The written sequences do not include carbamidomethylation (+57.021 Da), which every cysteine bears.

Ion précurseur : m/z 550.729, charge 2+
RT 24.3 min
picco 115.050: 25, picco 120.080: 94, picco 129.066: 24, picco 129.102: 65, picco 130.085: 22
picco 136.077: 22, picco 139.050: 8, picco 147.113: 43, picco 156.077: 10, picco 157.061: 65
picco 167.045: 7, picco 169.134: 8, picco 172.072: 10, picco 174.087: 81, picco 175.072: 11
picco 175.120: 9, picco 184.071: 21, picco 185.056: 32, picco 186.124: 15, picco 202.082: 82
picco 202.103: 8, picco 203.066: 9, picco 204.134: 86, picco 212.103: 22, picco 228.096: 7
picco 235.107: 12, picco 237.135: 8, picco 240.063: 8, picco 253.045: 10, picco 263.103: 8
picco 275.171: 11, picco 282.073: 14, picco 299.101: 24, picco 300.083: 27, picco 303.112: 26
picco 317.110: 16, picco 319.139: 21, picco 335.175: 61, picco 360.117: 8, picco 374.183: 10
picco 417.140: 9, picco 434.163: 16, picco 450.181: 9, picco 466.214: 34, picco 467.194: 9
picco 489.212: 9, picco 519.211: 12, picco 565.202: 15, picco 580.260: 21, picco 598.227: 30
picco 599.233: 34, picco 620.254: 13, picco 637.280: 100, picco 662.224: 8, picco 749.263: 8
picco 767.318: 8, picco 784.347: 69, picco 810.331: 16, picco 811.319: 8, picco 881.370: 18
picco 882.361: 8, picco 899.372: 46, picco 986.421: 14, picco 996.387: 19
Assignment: NSDFGNMMGK
Assignment confidence: 0.99
Matched intensity: 70% | Precursor neutral mass: 1099.443 Da
What each peak is: y1 = 147.11 | y2 = 204.13 | y3 = 335.18 | y4 = 466.21 | y5 = 580.26 | y6 = 637.28 | y6^2 = 319.14 | y7 = 784.35 | y8 = 899.37 | b2 = 202.08 | b3 = 317.11 | y1-H2O = 129.10 | y1-NH3 = 130.09 | y2-H2O = 186.12 | y6-NH3 = 620.25 | y7-NH3 = 767.32 | y8-H2O = 881.37 | b2-H2O = 184.07 | b2-NH3 = 185.06 | b3-H2O = 299.10 | b3-NH3 = 300.08 | a2 = 174.09 | internal-GN = 172.07 | internal-SD-CO = 175.07 | internal-SD = 203.07 | internal-DF-CO = 235.11 | internal-DF = 263.10 | internal-GNM = 303.11 | internal-DFGN = 434.16 | internal-FGNM = 450.18 | imm F = 120.08

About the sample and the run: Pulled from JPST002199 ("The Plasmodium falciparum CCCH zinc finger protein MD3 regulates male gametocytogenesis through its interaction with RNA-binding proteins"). The protease used was trypsin. The spectra were recorded with HCD fragmentation.